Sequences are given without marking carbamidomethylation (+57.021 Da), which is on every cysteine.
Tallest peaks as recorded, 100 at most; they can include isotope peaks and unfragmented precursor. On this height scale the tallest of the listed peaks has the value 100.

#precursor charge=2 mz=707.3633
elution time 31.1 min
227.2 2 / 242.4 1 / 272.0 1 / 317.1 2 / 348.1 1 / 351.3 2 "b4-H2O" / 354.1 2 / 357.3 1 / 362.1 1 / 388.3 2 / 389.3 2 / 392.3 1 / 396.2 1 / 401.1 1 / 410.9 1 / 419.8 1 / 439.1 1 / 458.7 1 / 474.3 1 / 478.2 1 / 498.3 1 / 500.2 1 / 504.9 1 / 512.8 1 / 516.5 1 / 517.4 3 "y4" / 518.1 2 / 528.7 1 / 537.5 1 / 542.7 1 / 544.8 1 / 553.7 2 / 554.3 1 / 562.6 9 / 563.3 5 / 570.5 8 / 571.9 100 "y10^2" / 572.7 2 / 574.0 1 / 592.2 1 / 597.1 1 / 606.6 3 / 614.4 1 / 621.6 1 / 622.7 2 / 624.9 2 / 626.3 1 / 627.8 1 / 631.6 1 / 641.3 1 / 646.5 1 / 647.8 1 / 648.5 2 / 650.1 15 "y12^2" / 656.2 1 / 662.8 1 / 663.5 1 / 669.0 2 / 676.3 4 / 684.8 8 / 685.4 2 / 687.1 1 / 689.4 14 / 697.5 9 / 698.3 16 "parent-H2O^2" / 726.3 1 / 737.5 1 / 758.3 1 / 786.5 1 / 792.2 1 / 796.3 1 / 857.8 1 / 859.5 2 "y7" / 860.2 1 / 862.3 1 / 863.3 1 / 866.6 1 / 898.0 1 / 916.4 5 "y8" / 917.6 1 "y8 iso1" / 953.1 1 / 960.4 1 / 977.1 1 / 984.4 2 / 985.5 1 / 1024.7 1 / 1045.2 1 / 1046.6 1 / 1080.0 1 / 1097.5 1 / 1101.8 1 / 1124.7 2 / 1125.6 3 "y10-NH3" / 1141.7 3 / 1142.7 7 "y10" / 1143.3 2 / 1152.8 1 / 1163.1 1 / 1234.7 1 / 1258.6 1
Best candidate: DGVPEGTQLQAHR[Label:13C(6)]
Conf.: 0.99
Mass error: +1.2 ppm
Intensity explained: 51%
Bond coverage: 5 of 12
Observed mass: 1412.712 Da
Order taken from the database: G2-V3, P4-E5, T7-L9, Q10-R13

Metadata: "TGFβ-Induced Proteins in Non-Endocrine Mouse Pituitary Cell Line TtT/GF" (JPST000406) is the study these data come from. The sample was sourced from Mus musculus. Sample conditions: strain: TtT/GF; material: cultured cells; silac mix: vehicle (light) and TGFβ (heavy); fraction: fraction 9. Peptides were produced with trypsin as the protease. Instrument for these spectra: LTQ Orbitrap. Expect fragment mass errors of up to 0.5 m/z.